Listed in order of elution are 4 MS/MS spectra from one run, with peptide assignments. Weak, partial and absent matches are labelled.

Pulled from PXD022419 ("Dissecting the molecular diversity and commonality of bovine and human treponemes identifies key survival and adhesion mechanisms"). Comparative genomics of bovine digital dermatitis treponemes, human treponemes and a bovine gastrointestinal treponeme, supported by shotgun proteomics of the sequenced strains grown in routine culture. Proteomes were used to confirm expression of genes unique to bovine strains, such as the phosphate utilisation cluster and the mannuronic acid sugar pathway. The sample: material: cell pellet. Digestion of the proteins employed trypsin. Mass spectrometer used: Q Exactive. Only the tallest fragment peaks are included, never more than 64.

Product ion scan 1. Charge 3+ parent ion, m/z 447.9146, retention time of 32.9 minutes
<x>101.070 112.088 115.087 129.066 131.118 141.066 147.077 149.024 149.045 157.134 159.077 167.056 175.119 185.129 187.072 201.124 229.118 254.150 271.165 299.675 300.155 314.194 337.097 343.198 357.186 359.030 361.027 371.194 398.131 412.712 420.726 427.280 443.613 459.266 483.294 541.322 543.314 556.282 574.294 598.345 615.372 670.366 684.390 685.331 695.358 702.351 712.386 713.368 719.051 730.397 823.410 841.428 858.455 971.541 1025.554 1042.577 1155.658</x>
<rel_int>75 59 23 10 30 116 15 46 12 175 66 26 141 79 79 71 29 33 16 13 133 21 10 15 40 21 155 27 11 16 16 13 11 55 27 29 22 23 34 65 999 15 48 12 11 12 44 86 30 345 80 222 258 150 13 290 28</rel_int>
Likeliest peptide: ADIAIQN(+0.98)GGGLRR, probability 99%
Fragment ions:
y1	175.119
y6	615.372
y7	730.397
y8	858.455
y9	971.541
y10	1042.577
y11	1155.658
b2	187.072
b3	300.155
b4	371.194
y2-NH3	314.194
y3-NH3	427.280
y5-NH3	541.322
y5-NH3 2+	271.165
y6-NH3	598.345
y6-NH3 2+	299.675
y7-NH3	713.368
y7-NH3 2+	357.186
y8-NH3	841.428
y10-NH3	1025.554
a2	159.077
a4	343.198
internal IA-CO	157.134
internal IA	185.129
internal DI-CO	201.124
internal DI	229.118
imm. Q	101.070
imm. R-NH3	112.088

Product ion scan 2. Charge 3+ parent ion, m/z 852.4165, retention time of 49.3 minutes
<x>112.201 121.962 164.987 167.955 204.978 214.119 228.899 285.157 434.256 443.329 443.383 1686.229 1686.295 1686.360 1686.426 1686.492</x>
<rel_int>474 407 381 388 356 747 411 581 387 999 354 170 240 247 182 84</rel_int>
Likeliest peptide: VNAIAPGYIETDM(+15.99)TSSLPEDMRK as its M+1 isotope, probability 45%
Fragment ions:
y3	434.256
b2	214.119
b3	285.157

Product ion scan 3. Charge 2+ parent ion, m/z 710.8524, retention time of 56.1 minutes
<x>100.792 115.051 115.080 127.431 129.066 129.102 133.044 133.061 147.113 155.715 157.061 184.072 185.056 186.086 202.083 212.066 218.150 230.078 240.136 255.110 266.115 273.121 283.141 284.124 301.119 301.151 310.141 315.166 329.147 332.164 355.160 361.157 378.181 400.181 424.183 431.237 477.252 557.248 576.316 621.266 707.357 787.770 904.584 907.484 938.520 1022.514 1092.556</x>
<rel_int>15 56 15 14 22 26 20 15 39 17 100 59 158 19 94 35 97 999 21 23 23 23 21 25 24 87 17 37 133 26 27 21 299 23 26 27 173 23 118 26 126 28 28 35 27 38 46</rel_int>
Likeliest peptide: NN(+0.98)VANSLMVVC(+57.02)AK, probability 55%; N(+0.98)NVANSLMVVC(+57.02)AK, probability 40%
Same sequence; the site is what is uncertain.
Fragment ions (best match):
y1	147.113
y2	218.150
y3	378.181
y4	477.252
y5	576.316
y6	707.357
y8	907.484
y10	1092.556
b2	230.078
b3	329.147
b4	400.181
y1-H2O	129.102
y3-NH3	361.157
b2-H2O	212.066
a2	202.083
a3	301.151
internal AN	186.086
internal ANS-H2O	255.110
internal ANS	273.121
internal NSL	315.166
internal SLM	332.164
imm. C(cam)	133.044

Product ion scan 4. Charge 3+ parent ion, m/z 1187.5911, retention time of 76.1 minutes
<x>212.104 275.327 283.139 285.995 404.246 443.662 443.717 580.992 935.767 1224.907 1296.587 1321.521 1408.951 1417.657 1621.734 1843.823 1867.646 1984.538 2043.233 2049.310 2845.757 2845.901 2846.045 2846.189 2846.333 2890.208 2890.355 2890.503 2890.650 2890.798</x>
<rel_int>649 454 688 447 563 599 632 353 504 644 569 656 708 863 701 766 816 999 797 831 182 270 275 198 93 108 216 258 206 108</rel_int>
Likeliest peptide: NPAIYYGGALYPPEDRFETADLGAMSEIIGTVK as its M+2 isotope, probability 60%
Fragment ions:
y4	404.246
b2	212.104
b3	283.139
b15	1621.734